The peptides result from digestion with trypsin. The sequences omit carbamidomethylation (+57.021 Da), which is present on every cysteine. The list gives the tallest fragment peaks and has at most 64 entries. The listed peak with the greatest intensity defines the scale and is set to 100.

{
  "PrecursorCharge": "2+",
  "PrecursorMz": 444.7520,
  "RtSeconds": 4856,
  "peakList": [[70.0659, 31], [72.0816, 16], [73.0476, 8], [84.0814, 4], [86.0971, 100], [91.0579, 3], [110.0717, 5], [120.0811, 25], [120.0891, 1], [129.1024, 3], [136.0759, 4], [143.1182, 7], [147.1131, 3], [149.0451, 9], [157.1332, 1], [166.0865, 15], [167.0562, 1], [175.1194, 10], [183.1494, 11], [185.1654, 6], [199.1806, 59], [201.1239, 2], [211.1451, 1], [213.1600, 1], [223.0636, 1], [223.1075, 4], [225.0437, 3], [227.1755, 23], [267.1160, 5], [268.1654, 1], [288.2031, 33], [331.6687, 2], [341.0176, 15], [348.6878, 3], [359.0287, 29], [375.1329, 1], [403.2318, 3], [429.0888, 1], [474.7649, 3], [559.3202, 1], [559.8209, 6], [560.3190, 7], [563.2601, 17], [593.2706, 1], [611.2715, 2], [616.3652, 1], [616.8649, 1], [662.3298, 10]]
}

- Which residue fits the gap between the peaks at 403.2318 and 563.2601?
  They sit 160.0283 apart, and that matches cysteine (C) with carbamidomethylation (residue mass 160.0306).

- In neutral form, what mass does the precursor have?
  With 1.00728 as the proton mass, (m/z − 1.00728) × 2 = 887.489 Da.

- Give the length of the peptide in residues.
  Residues: 7.

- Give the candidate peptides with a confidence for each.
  {"LLVCDIR": "98%"}

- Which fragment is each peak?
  {"immonium L/I": 86.0971, "a2": 199.1806, "y2": 288.2031, "b2": 227.1755, "y4": 563.2601, "immonium V": 72.0816, "y5": 662.3298, "y1": 175.1194, "int(LV-CO)": 185.1654, "y3": 403.2318, "y5++": 331.6687, "int(VCD)": 375.1329, "int(LV)": 213.1600}

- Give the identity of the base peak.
  m/z 86.0971: immonium L/I, the immonium ion of leucine or isoleucine.

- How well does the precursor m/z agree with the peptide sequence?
  Error -0.5 ppm vs. calculated m/z 444.7522.